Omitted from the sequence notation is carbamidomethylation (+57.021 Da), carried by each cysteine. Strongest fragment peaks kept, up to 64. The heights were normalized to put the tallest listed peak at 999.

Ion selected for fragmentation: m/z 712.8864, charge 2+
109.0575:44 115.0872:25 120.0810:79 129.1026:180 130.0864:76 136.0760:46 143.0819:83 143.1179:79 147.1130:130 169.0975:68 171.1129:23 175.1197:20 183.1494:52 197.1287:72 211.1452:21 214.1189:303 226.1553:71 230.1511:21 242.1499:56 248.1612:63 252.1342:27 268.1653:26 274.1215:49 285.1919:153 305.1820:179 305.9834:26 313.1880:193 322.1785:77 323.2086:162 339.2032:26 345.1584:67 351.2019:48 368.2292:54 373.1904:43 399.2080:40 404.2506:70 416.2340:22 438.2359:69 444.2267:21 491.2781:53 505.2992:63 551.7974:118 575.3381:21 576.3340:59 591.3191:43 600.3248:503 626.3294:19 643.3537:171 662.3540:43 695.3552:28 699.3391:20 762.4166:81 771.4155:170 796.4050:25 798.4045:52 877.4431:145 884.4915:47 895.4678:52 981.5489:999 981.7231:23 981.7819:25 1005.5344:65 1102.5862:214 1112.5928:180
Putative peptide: AAAVMPLGAPIGSNR
Confidence in the match: confident, 99%
Precursor mass error: -1.6 ppm
Backbone bonds with an ion: 8 of 14
Protein match: Thiazole synthase (thiG, Q186R1)
Protein positions: 146-160
Species: Clostridioides difficile
Measured neutral mass: 1423.758 Da
Peptide ends: one end was not made by the enzyme
Assignments: 115.0872 = a2; 143.0819 = b2; 175.1197 = y1; 214.1189 = b3; 242.1499 = internal AAV; 268.1653 = internal PLG; 285.1919 = a4; 313.1880 = b4; 339.2032 = internal PLGA; 373.1904 = internal AAVM; 399.2080 = internal AVMP; 416.2340 = a5; 444.2267 = b5; 491.2781 = y10^2+; 626.3294 = y6-NH3; 643.3537 = y6; 771.4155 = y8; 884.4915 = y9; 981.5489 = y10; 1112.5928 = y11

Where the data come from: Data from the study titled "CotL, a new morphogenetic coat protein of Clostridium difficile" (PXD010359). Species: Clostridioides difficile 630. Sample conditions: strain: 630; material: spores; extract: total spore proteins, urea 8 M. Proteins were cut into peptides with trypsin. Mass spectrometer: Q Exactive HF. Fragmentation method: HCD.